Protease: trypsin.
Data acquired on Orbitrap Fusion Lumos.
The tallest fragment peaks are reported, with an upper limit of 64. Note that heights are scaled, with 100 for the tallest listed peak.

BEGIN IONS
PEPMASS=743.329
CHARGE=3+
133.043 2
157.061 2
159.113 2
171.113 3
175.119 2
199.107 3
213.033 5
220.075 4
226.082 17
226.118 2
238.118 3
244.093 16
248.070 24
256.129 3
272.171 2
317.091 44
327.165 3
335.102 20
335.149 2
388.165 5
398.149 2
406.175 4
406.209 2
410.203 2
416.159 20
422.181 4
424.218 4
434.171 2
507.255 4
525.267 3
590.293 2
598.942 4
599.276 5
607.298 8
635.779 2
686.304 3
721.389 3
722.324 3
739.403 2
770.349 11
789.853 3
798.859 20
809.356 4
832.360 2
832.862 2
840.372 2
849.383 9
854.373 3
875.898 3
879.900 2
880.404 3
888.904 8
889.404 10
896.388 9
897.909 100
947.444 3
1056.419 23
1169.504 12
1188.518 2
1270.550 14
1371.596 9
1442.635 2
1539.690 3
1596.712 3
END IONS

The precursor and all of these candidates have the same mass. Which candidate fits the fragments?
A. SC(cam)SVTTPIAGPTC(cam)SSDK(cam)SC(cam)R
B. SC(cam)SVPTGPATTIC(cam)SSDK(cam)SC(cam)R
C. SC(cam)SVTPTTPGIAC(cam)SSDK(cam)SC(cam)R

Answer: B

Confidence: highly likely, 90%
Annotation: y1 (175.119) | y2 (335.149) | y3 (422.181) | y4 (607.298) | y5 (722.324) | y6 (809.356) | y7 (896.388) | y8 (1056.419) | y9 (1169.504) | y10 (1270.550) | y10 2+ (635.779) | y11 (1371.596) | y11 2+ (686.304) | y12 (1442.635) | y13 (1539.690) | y13 2+ (770.349) | y14 (1596.712) | y14 2+ (798.859) | y15 2+ (849.383) | y16 2+ (897.909) | y17 2+ (947.444) | b2 (248.070) | b3 (335.102) | b4 (434.171) | y14-H2O 2+ (789.853) | y15-H2O 2+ (840.372) | y16-H2O 2+ (888.904) | y16-NH3 2+ (889.404) | b3-H2O (317.091) | b4-H2O (416.159) | a2 (220.075) | a4 (406.175) | int. PT-CO (171.113) | int. PT (199.107) | int. GPA (226.118) | int. PTG-H2O (238.118) | int. PTG (256.129) | int. TGPA (327.165) | int. PTGPA (424.218) | int. PTGPAT (525.267) | imm(C(cam)) (133.043)